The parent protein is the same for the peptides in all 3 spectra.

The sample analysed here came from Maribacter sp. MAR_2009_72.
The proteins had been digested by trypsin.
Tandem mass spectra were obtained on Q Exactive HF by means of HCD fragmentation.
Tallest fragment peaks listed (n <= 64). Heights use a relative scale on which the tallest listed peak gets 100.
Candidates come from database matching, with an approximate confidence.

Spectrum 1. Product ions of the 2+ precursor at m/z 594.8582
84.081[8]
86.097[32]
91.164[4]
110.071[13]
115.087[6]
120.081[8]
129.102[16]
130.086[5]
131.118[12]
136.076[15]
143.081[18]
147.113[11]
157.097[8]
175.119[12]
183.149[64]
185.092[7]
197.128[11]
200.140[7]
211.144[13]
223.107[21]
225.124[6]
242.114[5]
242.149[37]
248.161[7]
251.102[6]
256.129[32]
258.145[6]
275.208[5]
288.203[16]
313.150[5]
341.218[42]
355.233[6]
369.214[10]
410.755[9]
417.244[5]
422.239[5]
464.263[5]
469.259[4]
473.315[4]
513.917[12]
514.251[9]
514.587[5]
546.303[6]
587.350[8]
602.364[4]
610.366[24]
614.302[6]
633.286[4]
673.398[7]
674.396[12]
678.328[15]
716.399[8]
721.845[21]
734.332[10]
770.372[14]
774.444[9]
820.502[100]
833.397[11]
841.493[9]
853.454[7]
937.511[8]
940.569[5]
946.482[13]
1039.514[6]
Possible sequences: {"TGPIPLPTHKK": "99%"}
Fragment annotation: imm K-17 84.081; imm L/I 86.097; imm H 110.071; y1-18 129.102; y1-17 130.086; y1 147.113; b3 256.129; y2 275.208; a4 341.218; b4 369.214; y7(2+) 410.755; int(PTHK) 464.263; int(PLPTH) 546.303; y5 610.366; int(PLPTHK) 674.396; y7 820.502

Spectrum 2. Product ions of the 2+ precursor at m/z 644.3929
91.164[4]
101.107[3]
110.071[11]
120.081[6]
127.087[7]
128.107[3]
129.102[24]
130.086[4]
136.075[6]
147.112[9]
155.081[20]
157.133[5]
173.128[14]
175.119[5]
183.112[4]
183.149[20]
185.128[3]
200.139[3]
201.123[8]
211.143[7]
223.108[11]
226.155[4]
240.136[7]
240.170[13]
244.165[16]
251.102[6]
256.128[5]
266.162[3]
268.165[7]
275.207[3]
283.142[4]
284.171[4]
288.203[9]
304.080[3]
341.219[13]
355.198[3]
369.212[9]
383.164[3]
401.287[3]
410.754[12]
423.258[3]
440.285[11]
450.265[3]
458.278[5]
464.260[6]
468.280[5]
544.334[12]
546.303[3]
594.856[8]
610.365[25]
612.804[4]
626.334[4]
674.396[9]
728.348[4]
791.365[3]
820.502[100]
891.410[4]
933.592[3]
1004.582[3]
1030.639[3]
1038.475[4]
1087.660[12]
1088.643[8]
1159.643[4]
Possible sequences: {"VTGPIPLPTHKK": "99%"}
Fragment annotation: imm K 101.107; imm H 110.071; int(GP-28) 127.087; y1-18 129.102; y1-17 130.086; y1 147.112; int(GP) 155.081; a2 173.128; b2-18 183.112; int(PI-28) 183.149; b2 201.123; int(PI) 211.143; b3-18 240.136; int(TGP) 256.128; int(HK) 266.162; int(GPI) 268.165; y2 275.207; b4 355.198; int(TGPI) 369.212; y7(2+) 410.754; a5 440.285; int(PTHK) 464.260; b5 468.280; y10(2+) 544.334; int(PLPTH) 546.303; y11(2+) 594.856; y5 610.365; int(PLPTHK) 674.396; y7 820.502; y8 933.592; y9 1030.639; y10 1087.660

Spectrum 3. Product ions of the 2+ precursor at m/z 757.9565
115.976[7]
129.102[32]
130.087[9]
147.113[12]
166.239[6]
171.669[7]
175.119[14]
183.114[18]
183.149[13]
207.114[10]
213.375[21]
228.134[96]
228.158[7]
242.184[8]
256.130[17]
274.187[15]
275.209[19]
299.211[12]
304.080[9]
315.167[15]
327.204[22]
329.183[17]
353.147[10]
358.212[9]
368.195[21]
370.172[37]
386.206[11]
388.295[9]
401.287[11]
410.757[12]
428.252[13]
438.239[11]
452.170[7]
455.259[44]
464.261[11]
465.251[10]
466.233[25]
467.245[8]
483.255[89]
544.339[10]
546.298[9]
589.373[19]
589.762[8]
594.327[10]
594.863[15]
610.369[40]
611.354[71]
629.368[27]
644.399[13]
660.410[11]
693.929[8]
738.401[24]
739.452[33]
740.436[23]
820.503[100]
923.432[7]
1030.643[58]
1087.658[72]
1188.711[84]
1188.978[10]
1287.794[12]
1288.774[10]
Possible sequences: {"GAVVTGPIPLPTHKK": "99%"}
Fragment annotation: y1-18 129.102; y1-17 130.087; y1 147.113; b3 228.134; int(TGP) 256.130; y2 275.209; a4 299.211; b4 327.204; y7(2+) 410.757; b5 428.252; int(PTHK) 464.261; y10(2+) 544.339; y11(2+) 594.863; y5 610.369; y12(2+) 644.399; y13(2+) 693.929; y7 820.503; y9 1030.643; y10 1087.658; y11 1188.711; y12 1287.794

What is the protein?
Small ribosomal subunit protein uS10 (rpsJ, A0A1H4N9Q5, Maribacter dokdonensis).

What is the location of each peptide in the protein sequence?
GAVVTGPIPLPTHKK (32-46), VTGPIPLPTHKK (35-46), TGPIPLPTHKK (36-46).

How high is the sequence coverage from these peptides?
15 of 101 residues; coverage 15%.